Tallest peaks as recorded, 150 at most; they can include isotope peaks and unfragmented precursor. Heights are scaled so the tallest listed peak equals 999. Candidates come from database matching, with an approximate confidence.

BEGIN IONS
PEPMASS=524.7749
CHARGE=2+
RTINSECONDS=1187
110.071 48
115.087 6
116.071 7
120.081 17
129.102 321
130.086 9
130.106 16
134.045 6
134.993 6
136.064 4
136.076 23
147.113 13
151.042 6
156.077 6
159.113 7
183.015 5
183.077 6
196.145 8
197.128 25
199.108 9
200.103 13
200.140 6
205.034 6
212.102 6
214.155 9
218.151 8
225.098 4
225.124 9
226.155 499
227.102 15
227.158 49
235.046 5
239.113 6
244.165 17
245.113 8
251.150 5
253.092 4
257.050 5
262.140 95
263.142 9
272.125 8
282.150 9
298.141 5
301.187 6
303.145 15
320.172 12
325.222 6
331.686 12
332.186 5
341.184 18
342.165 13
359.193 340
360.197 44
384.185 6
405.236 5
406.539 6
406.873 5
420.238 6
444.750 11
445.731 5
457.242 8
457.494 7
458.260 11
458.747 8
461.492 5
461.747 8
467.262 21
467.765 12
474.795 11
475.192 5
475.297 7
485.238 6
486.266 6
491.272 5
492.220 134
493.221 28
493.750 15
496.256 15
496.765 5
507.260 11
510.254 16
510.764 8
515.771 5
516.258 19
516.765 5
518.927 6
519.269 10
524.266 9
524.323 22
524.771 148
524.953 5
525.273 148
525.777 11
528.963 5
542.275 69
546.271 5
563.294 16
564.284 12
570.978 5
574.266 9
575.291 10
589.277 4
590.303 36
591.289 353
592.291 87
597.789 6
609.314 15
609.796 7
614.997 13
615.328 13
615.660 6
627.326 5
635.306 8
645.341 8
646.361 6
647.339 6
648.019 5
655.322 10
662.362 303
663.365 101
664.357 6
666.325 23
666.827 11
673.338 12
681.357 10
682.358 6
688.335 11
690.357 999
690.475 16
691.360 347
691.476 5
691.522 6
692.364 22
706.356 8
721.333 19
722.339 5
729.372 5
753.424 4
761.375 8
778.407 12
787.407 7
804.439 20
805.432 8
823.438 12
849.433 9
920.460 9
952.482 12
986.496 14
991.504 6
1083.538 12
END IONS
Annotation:
134.045: y1 +D
262.140: y2 +K
359.193: y3 +P
458.260: y4 +V
729.372: y7 +GDV
320.172: b2 +YR
492.220: b4 +GD
591.289: b5 +V
690.357: b6 +V
787.407: b7 +P
245.113: y2-NH3
341.184: y3-H2O
342.165: y3-NH3
303.145: b2-NH3
475.192: b4-NH3
574.266: b5-NH3
563.294: a5
662.362: a6
515.771: parent-H2O++
516.258: parent-NH3++
524.771: parent++
197.128: int(VP)
226.155: int(PK)
272.125: int(GDV)
325.222: int(VPK)
136.076: immonium Y
227.158: int(PK) isotope
263.142: y2 isotope
360.197: y3 isotope
493.221: b4 isotope
525.273: parent++ isotope
525.777: parent++ 2nd isotope
592.291: b5 isotope
663.365: a6 isotope
691.360: b6 isotope
692.364: b6 2nd isotope
Match: YRGDVVPKD, secure, 99%
PTMs: none; Matched intensity: 73%; Backbone bonds with an ion: 6 of 8; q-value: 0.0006; Precursor neutral mass: 1047.535 Da; Order not fixed by the main ion series: Y1-R2, G3-D4

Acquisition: The study covers Escherichia coli and Homo sapiens. No protease step here; the peptides were measured undigested. MS/MS on Orbitrap Exploris 480, fragmentation by HCD.